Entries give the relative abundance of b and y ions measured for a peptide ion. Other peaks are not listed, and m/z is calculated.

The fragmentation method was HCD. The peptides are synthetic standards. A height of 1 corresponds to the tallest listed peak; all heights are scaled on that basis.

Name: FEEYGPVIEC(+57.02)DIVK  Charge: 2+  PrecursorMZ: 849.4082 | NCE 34
147.113 / 0.16 (y(1))
246.181 / 0.08 (y(2))
277.118 / 1.00 (b(2))
359.265 / 0.08 (y(3))
406.161 / 0.41 (b(3))
474.292 / 0.06 (y(4))
626.246 / 0.04 (b(5))
634.323 / 0.26 (y(5))
763.365 / 0.42 (y(6))
876.450 / 0.40 (y(7))
975.518 / 0.09 (y(8))
1072.571 / 0.52 (y(9))
1129.592 / 0.65 (y(10))
1292.656 / 0.29 (y(11))
1421.698 / 0.11 (y(12))

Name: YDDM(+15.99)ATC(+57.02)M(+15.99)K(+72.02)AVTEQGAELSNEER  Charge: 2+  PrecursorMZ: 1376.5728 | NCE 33
175.119 / 0.77 (y(1))
634.279 / 0.71 (y(5))
876.406 / 0.67 (y(7))
1004.464 / 0.82 (y(9))
1362.613 / 1.00 (y(12))
1532.719 / 0.70 (y(14))

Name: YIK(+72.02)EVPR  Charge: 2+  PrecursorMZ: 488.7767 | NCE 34
175.119 / 0.11 (y(1))
272.172 / 0.14 (y(2))
277.155 / 0.04 (b(2))
350.703 / 0.08 (y(5)++)
371.240 / 0.16 (y(3))
407.245 / 0.06 (y(6)++)
477.271 / 0.03 (b(3))
500.283 / 0.35 (y(4))
606.313 / 0.01 (b(4))
700.399 / 1.00 (y(5))
813.483 / 0.15 (y(6))

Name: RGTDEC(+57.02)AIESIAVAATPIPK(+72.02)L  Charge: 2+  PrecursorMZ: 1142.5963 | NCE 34
332.218 / 0.14 (y(2))
429.271 / 1.00 (y(3))
430.204 / 0.09 (b(4))
542.355 / 0.02 (y(4))
559.247 / 0.01 (b(5))
639.408 / 0.04 (y(5))
740.455 / 0.02 (y(6))

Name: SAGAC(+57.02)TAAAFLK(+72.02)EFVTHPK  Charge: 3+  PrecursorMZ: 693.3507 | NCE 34
147.113 / 0.15 (y(1))
159.076 / 0.66 (b(2))
191.116 / 0.03 (y(3)++)
216.098 / 1.00 (b(3))
244.166 / 0.75 (y(2))
287.135 / 0.21 (b(4))
381.224 / 0.38 (y(3))
447.166 / 0.05 (b(5))
482.272 / 0.37 (y(4))
529.287 / 0.11 (y(8)++)
581.341 / 0.29 (y(5))
585.830 / 0.08 (y(9)++)
659.364 / 0.11 (y(10)++)
694.882 / 0.08 (y(11)++)
728.409 / 0.54 (y(6))
730.401 / 0.07 (y(12)++)
765.919 / 0.14 (y(13)++)
816.443 / 0.32 (y(14)++)
857.452 / 0.87 (y(7))
1057.568 / 0.82 (y(8))
1170.652 / 0.56 (y(9))
1317.720 / 0.55 (y(10))
1388.757 / 0.33 (y(11))
1459.794 / 0.21 (y(12))
1530.832 / 0.13 (y(13))
1631.879 / 0.04 (y(14))